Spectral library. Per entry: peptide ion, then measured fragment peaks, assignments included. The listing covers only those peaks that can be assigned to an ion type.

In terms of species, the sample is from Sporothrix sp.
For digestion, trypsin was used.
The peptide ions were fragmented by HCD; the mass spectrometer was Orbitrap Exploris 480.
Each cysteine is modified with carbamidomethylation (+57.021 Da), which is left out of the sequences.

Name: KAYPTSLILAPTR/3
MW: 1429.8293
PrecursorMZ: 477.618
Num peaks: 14
136.0758 999 immonium Y
175.1190 258 y1
187.1114 59 y3++
356.1930 71 y3-NH3
373.2207 224 y3
444.2577 215 y4
557.3408 353 y5
561.2990 80 b5
630.3329 122 b6-H2O
648.3430 278 b6
670.4272 84 y6
743.4079 42 b7-H2O
761.4212 160 b7
874.5082 69 b8
Estimated confidence: 99%